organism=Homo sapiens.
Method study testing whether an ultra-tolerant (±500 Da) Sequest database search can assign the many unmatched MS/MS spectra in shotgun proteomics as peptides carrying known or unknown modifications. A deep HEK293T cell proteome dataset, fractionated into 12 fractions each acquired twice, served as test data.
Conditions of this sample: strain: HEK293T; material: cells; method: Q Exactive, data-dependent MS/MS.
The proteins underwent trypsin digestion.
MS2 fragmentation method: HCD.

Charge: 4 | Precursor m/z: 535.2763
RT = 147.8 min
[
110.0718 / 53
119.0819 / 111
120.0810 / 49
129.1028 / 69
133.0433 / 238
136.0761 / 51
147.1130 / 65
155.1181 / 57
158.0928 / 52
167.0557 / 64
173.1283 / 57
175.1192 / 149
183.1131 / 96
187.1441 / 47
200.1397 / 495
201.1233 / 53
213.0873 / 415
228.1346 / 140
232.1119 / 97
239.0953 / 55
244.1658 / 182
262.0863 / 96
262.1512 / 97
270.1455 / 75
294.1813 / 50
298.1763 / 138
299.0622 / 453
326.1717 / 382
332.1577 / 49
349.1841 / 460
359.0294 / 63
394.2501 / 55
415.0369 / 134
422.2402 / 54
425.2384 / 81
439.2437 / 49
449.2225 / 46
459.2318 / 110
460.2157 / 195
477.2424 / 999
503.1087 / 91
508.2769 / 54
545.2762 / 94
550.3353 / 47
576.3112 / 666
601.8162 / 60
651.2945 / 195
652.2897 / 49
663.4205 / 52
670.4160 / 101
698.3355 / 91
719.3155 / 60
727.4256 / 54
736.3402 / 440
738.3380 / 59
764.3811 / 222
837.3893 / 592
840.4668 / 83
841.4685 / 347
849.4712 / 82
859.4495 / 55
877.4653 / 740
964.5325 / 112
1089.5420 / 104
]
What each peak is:
ion	m/z
y1	175.12
y2	262.15
y3	349.18
y4	477.24
y5	576.31
y6	736.34
y7	837.39
b5	651.29
b6	764.38
b7	877.47
b9	1089.54
b9²⁺	545.28
b10²⁺	601.82
y1-NH3	158.09
y3-NH3	332.16
y4-H2O	459.23
y4-NH3	460.22
y6-NH3	719.32
b7-H2O	859.45
a7	849.47
VT-CO internal	173.13
VT-H2O internal	183.11
VQ-CO internal	200.14
VT internal	201.12
PD internal	213.09
VQ internal	228.13
TC[Carbamidomethyl] internal	262.09
LPD internal	326.17
PDIV internal	425.24
imm. H	110.07
imm. C(cam)	133.04
ID: ENRNHLLPDIVTC[Carbamidomethyl]VQSSR
Match probability: 0.99
Elemental formula: C88H148N30O30S
Theoretical neutral mass: 2137.0698 Da
From protein: Cancer-related nucleoside-triphosphatase (NTPCR, Q9BSD7)
Position in protein: 172-189
Observed mass: 2137.076 Da
Residues the ladder does not order: E1-H5, P8-D9